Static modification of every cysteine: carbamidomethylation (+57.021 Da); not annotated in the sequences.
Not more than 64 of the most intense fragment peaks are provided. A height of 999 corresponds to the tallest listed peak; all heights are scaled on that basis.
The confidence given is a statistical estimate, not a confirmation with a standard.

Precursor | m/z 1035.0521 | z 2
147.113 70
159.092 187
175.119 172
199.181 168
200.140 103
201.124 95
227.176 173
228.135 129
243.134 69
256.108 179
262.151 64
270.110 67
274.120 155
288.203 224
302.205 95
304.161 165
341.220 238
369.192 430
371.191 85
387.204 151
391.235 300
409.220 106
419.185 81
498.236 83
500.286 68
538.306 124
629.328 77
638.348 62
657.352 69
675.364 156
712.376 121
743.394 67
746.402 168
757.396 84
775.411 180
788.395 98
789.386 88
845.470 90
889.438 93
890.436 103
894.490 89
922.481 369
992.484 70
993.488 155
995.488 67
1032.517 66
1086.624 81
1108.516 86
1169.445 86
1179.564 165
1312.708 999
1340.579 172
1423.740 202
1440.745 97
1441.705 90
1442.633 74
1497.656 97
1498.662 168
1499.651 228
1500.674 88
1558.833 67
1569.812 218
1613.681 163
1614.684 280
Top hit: WSLLEQPEIQVAHFPFK
Assignment confidence: 99%
Mass error: +5.5 ppm
Explained intensity: 52%
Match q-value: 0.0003
Labelled peaks:
147.113 70 y1
159.092 187 immonium W
175.119 172 n/a
199.181 168 LL-CO internal
200.140 103 QV-CO internal
201.124 95 SL internal
227.176 173 LL internal
228.135 129 QV internal
243.134 69 LE internal
256.108 179 b2-H2O
262.151 64 n/a
270.110 67 n/a
274.120 155 b2
288.203 224 n/a
302.205 95 n/a
304.161 165 n/a
341.220 238 IQV internal
369.192 430 b3-H2O
371.191 85 LEQ internal
387.204 151 b3
391.235 300 y3
409.220 106 n/a
419.185 81 n/a
498.236 83 n/a
500.286 68 b4
538.306 124 y4
629.328 77 b5
638.348 62 n/a
657.352 69 n/a
675.364 156 y5
712.376 121 y12-NH3(2+)
743.394 67 n/a
746.402 168 y6
757.396 84 b6
775.411 180 n/a
788.395 98 n/a
789.386 88 n/a
845.470 90 y7
889.438 93 n/a
890.436 103 n/a
894.490 89 n/a
922.481 369 n/a
992.484 70 n/a
993.488 155 n/a
995.488 67 n/a
1032.517 66 n/a
1086.624 81 y9
1108.516 86 n/a
1169.445 86 n/a
1179.564 165 n/a
1312.708 999 y11
1340.579 172 n/a
1423.740 202 y12-NH3
1440.745 97 n/a
1441.705 90 n/a
1442.633 74 n/a
1497.656 97 n/a
1498.662 168 n/a
1499.651 228 n/a
1500.674 88 n/a
1558.833 67 n/a
1569.812 218 y13
1613.681 163 n/a
1614.684 280 n/a

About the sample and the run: The biological source of the sample is Ursus arctos arctos. Conditions of this sample: material: blood plasma (EDTA); extract: 50K MWCO filter permeate. For digestion, trypsin was used. The mass spectrometer used was Q Exactive HF, with HCD as the fragmentation method.